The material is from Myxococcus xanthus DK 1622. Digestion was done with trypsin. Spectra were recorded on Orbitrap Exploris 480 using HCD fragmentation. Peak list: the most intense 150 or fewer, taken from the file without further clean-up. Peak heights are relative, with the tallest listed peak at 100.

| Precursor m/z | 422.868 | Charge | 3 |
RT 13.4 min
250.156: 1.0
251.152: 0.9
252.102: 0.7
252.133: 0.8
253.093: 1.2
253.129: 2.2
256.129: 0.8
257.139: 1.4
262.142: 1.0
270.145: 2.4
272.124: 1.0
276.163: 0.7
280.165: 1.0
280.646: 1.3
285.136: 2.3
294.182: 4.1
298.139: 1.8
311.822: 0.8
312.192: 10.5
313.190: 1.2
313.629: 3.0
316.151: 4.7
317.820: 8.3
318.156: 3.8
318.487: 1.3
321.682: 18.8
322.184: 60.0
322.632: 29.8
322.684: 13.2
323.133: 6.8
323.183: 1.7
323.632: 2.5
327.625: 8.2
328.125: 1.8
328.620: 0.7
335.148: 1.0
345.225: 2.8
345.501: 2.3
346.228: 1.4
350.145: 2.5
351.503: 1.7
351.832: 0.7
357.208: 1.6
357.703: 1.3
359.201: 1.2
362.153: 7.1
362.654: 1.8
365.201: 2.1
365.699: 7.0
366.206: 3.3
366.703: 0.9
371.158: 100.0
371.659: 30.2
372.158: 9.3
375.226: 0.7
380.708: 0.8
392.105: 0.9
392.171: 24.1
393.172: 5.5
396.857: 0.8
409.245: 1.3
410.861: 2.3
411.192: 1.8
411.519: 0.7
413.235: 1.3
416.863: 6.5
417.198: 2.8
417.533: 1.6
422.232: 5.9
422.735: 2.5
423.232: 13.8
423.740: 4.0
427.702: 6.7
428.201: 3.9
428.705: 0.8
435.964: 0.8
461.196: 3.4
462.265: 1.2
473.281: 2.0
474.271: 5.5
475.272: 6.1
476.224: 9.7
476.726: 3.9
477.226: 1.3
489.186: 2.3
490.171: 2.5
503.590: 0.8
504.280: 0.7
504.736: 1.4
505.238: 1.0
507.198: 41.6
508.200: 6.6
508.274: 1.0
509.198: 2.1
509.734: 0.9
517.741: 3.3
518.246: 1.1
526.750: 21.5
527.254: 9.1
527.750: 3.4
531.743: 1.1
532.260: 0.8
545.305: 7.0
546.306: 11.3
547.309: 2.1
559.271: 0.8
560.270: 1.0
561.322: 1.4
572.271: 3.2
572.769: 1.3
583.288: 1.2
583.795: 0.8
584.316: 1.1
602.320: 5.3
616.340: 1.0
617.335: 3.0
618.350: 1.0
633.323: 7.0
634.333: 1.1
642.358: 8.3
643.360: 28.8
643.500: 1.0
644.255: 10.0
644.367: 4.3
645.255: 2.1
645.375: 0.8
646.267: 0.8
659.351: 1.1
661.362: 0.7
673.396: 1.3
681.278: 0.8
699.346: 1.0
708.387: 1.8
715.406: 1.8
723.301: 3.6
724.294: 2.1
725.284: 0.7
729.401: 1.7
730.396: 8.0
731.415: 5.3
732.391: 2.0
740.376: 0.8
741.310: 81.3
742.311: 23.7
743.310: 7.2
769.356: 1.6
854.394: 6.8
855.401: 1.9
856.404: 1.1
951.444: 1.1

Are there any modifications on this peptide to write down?
Yes, it carries deamidation on N8 and carbamidomethylation on C10.

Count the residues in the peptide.
Residues: 11.

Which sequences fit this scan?
DVTPIPHN[+0.9840]GC[+57.0215]R, probability 0.99

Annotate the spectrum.
335.148 = y2, 392.171 = y3, 507.198 = y4, 644.255 = y5, 322.632 = y5²⁺, 741.310 = y6, 371.158 = y6²⁺, 854.394 = y7, 427.702 = y7²⁺, 951.444 = y8, 476.224 = y8²⁺, 317.820 = y8³⁺, 526.750 = y9²⁺, 351.503 = y9³⁺, 316.151 = b3, 489.186 = y4-H2O, 490.171 = y4-NH3, 517.741 = y9-H2O²⁺, 298.139 = b3-H2O, 508.274 = b5-H2O, 416.863 = precursor-H2O³⁺, 253.093 = int. HN[+0.9840], 294.182 = int. TPI-H2O, 312.192 = int. TPI, 350.145 = int. PHN[+0.9840], 409.245 = int. TPIP, 318.156 = y8³⁺ isotope, 318.487 = y8³⁺ 2nd isotope, 323.133 = y5²⁺ isotope, 323.632 = y5²⁺ 2nd isotope, 371.659 = y6²⁺ isotope, 372.158 = y6²⁺ 2nd isotope, 393.172 = y3 isotope, 417.198 = precursor-H2O³⁺ isotope, 417.533 = precursor-H2O³⁺ 2nd isotope, 428.201 = y7²⁺ isotope, 428.705 = y7²⁺ 2nd isotope, 476.726 = y8²⁺ isotope, 477.226 = y8²⁺ 2nd isotope, 508.200 = y4 isotope, 518.246 = y9-H2O²⁺ isotope, 527.254 = y9²⁺ isotope, 527.750 = y9²⁺ 2nd isotope, 645.255 = y5 isotope, 742.311 = y6 isotope, 743.310 = y6 2nd isotope, 855.401 = y7 isotope, 856.404 = y7 2nd isotope